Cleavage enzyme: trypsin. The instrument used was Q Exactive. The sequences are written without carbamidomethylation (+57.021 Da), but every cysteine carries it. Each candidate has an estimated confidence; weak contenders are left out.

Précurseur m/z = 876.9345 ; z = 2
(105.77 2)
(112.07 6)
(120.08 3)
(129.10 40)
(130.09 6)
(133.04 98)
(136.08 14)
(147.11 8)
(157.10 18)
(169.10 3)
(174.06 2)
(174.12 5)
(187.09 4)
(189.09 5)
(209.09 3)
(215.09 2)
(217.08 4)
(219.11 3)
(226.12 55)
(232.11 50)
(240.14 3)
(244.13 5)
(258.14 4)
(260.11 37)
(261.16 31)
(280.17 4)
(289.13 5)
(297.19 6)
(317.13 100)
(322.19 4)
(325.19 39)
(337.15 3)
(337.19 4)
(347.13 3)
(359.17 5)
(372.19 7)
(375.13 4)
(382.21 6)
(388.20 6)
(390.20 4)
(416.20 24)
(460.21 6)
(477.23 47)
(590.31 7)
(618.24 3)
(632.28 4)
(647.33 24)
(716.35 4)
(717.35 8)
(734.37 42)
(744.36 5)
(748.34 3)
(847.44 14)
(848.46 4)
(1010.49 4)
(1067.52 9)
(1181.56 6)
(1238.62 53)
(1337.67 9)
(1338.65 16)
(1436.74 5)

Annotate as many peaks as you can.
mz,ion
129.10,a(2)+
130.09,y(1)-NH3+
133.04,Imm-C(cam)
136.08,Imm-Y
147.11,y(1)+
157.10,b(2)+
189.09,int SE-CO
217.08,int SE
232.11,int VC-CO
244.13,y(2)-NH3+
258.14,int LSG
260.11,int VC
261.16,y(2)+
289.13,a(3)+
317.13,b(3)+
359.17,int VCV
372.19,y(3)-H2O+
388.20,a(4)+
390.20,y(3)+
416.20,b(4)+
477.23,y(4)+
590.31,y(5)+
647.33,y(6)+
716.35,y(7)-H2O+
734.37,y(7)+
847.44,y(8)+
1181.56,y(11)+
1337.67,y(13)+
1436.74,y(14)+

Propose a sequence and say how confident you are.
GVCVVGNGYLSGISENK 0.99

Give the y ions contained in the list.
y1, y2, y3, y4, y5, y6, y7, y8, y11, y13 and y14.

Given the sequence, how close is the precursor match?
The theoretical m/z is 876.9329, which gives an error of +1.8 ppm.